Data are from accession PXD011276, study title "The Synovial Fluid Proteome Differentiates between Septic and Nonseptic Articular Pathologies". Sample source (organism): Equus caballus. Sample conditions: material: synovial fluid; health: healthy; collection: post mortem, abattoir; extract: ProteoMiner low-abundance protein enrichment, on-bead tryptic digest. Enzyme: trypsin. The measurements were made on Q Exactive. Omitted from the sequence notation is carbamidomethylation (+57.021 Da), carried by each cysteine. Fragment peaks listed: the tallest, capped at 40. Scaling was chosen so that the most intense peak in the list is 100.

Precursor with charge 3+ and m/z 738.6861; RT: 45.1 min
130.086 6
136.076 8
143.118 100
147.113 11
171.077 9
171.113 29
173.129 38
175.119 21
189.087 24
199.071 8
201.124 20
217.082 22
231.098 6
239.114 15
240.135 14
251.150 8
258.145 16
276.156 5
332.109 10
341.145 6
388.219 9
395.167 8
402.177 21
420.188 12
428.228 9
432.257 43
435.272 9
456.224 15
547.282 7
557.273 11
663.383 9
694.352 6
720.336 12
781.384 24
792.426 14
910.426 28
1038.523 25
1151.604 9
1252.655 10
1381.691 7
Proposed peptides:
#1 GLSEDTTEETLKESFDGSIR | 99%
Precursor error: +1.3 ppm | Share of listed intensity explained: 70% | Protein's organism: Equus caballus | Observed mass: 2213.036 Da
Ion assignments: 143.118 is a2 | 432.257 is y4 | 173.129 is int. LS-CO | 171.113 is b2 | 910.426 is y8 | 1038.523 is y9 | 189.087 is int. SE-CO | 781.384 is y7 | 217.082 is int. SE | 175.119 is y1 | 201.124 is int. LS | 258.145 is b3 | 240.135 is b3-H2O | 1252.655 is y11 | 332.109 is int. SED | 1151.604 is y10 | 199.071 is int. SE-H2O | 547.282 is y5 | 1381.691 is y12 | 694.352 is y6 | 231.098 is int. TE